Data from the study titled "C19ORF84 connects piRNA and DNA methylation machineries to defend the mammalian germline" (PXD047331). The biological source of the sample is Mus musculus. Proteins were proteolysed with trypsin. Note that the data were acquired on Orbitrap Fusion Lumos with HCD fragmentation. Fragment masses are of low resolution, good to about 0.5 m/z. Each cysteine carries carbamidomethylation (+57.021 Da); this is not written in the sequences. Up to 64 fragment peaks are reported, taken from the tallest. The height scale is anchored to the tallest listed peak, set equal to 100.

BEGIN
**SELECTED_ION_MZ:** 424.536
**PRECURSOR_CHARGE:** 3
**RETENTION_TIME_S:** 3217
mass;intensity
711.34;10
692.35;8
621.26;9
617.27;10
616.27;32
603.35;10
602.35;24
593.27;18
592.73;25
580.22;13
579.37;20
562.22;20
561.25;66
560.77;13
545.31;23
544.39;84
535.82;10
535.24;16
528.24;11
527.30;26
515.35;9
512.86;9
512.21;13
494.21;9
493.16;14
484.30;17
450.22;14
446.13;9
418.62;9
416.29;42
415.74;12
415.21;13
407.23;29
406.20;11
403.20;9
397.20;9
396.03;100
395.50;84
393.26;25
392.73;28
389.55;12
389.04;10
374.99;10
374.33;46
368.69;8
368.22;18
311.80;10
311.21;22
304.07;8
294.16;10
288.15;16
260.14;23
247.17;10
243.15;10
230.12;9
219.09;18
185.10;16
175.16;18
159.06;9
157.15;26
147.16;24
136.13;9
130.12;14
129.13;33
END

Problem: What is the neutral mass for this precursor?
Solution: It comes to 1270.586 Da, via (m/z − 1.00728) × 3.

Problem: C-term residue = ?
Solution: Lysine (K).

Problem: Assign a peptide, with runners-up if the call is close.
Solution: SPEEHLEGVM[Oxidation]K, firm

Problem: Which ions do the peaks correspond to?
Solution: 544.39 [y9^2+] | 129.13 [y1-18] | 157.15 [a2] | 592.73 [y10^2+] | 393.26 [y3] | 147.16 [y1] | 579.37 [y5] | 185.10 [b2] | 450.22 [y4] | 415.21 [y7^2+ or a4] | 294.16 [y2] | 692.35 [y6]